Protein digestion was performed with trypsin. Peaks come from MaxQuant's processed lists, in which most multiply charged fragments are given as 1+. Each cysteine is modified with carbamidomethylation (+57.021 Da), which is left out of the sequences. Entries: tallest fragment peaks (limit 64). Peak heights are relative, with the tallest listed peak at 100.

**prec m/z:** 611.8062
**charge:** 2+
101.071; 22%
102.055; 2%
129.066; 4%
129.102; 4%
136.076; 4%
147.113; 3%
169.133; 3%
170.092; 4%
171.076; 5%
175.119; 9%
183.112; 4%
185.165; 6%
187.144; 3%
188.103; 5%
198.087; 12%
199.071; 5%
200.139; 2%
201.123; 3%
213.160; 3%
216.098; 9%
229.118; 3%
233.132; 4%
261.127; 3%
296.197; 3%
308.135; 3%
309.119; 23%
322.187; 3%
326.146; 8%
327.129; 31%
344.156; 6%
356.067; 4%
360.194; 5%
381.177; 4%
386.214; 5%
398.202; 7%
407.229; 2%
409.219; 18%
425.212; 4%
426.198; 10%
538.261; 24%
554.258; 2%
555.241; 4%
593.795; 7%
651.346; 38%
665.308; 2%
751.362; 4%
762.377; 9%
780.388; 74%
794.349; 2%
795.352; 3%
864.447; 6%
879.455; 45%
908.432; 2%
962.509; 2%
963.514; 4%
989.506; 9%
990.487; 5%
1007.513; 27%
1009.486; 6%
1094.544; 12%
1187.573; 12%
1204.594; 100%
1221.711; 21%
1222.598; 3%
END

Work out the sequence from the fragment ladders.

Precursor at m/z 611.8062 and 2+, hence neutral mass 1221.598 Da.

The y series goes from the C-terminus, and its starting value is water plus a proton (19.018):
y1 175.119: +156.101 = R
y2 322.187: +147.068 = F
y3 409.219: +87.032 = S
y4 538.261: +129.042 = E
y5 651.346: +113.085 = L/I
y6 780.388: +129.042 = E
y7 879.455: +99.067 = V
y8 1007.513: +128.058 = Q
y9 1094.544: +87.031 = S
Difference between MH+ and the last y ion: 128.06 = Q

b-ion series, N-terminus onward, starting at 1.007 (a proton):
b2 216.098: +215.091 = tentatively N + T, or Q + S, order unknown
b3 344.156: +128.058 = Q

This spectrum was matched to QSQVELESFR, which has a computed mass of 1221.599 Da. The ladders do not distinguish L from I.

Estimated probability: 99%
Explained peaks: y1 175.12, y2 322.19, y3 409.22, y4 538.26, y5 651.35, y6 780.39, y7 879.46, y8 1007.51, y9 1094.54, b2 216.10, b3 344.16, y6-H2O 762.38, y8-H2O 989.51, y8-NH3 990.49, b2-H2O 198.09, b2-NH3 199.07, b3-H2O 326.15, b3-NH3 327.13, b4-H2O 425.21, b4-NH3 426.20, b5-H2O 554.26, b5-NH3 555.24, a1 101.07, a2 188.10, precursor 1222.60, internal VE-CO 201.12, internal VE 229.12, imm E 102.06